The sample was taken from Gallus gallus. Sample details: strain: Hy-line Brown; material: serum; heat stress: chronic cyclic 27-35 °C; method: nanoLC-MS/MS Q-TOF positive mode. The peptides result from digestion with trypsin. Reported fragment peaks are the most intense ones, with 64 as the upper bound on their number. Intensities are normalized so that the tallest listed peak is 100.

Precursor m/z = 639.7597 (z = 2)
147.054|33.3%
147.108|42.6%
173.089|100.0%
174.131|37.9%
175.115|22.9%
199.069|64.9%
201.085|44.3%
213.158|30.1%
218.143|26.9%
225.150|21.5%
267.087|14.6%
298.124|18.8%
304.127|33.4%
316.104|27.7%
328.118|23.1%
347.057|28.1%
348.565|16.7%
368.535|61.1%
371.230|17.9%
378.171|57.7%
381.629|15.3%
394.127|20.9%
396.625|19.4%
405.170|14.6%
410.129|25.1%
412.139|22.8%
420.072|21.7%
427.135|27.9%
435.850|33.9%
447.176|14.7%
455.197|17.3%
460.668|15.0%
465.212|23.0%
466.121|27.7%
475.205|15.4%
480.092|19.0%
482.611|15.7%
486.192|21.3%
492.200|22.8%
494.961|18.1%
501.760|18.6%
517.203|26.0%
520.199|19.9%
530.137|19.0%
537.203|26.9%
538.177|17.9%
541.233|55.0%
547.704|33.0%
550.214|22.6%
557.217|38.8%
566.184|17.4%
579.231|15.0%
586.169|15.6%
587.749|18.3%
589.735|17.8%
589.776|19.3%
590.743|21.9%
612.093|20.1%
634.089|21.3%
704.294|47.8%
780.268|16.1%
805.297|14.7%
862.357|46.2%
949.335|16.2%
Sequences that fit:
* AEDTGTYYC[Carbamidomethyl]AK - almost certain, 99%
Precursor error: -14.5 ppm
Explained intensity: 28%
Bonds covered: 8 of 10
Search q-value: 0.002
Neutral mass: 1277.505 Da
Order not fixed by the main ion series: A1-E2, G5-T6
Marked peaks: 147.11 y1, 218.14 y2, 378.17 y3, 541.23 y4, 704.29 y5, 862.36 y7, 201.09 b2, 316.10 b3, 557.22 b6-H2O, 173.09 a2